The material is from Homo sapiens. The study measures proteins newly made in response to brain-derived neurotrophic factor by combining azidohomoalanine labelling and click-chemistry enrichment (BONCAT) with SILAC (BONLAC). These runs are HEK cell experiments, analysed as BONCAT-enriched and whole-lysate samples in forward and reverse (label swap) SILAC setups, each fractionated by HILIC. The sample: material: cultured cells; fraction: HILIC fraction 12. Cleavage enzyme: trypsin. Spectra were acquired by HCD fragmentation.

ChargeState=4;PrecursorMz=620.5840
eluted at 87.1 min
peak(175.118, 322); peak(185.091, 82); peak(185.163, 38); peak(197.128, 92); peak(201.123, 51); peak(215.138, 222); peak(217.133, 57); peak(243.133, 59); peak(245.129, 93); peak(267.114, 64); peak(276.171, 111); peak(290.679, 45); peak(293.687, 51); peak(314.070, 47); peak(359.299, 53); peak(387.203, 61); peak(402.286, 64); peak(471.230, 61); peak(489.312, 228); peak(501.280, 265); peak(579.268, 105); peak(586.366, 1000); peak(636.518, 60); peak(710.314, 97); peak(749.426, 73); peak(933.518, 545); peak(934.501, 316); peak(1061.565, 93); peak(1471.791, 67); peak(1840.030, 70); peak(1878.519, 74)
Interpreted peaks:
y1 +R	175.118
y3 +VK	402.286
y4 +S	489.312
y5 +P	586.366
y5++	293.687
y6 +Y	749.426
y8 +PS	933.518
y9 +Q	1061.565
b2 +EL	243.133
b4-NH3	501.280
a2	215.138
int. PS	185.091
int. PF-CO	217.133
int. PF	245.129
int. FK	276.171
Proposed peptides:
1. ELFKDWNIPFKQPSYPSVKR | fairly confident
Monoisotopic mass: 2478.3060 Da | Share of listed intensity explained: 71% | Observed mass: 2478.307 Da | Order taken from the database: E1-L2, F3-K11, P13-S14, V18-K19